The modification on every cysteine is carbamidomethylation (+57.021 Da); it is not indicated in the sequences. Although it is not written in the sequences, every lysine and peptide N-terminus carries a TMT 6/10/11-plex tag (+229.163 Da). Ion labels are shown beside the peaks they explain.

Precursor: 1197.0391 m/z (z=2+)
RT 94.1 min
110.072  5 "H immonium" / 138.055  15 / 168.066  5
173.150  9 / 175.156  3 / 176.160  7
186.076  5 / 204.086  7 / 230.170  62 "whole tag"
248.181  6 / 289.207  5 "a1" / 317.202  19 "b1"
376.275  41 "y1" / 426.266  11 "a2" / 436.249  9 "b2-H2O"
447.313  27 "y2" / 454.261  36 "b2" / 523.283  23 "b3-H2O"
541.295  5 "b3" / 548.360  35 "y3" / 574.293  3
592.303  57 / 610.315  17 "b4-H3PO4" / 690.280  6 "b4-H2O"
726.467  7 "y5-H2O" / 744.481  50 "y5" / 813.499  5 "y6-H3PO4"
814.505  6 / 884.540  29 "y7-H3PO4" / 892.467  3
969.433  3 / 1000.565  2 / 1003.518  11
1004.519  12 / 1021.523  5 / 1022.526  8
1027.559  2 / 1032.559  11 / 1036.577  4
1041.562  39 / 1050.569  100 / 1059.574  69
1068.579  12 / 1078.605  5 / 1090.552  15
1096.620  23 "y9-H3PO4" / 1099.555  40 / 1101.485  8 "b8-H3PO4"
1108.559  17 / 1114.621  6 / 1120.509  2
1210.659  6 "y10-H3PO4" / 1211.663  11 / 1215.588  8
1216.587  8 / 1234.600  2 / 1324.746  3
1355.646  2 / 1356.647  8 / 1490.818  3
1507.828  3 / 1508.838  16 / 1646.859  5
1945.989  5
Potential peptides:
  SHSS[+79.9663]PS[+79.9663]LNPDAS[+79.9663]PVTAK	good, 90%
Calculated monoisotopic mass: 2392.0520 Da | Source protein: PH and SEC7 domain-containing protein 3 (Psd3, Q2PFD7) | Position in protein: 998-1014 | Protein's organism: Mus musculus | Neutral mass: 2392.064 Da | Order not fixed by the main ion series: S4-S12, P13-V14

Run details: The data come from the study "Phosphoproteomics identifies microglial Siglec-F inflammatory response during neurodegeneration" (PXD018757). In terms of species, the sample is from Mus musculus. Sample conditions: method: TMT labelled, phosphopeptide enrichment, LC-MS/MS. Digestion was done with trypsin. How were the ions fragmented? By HCD.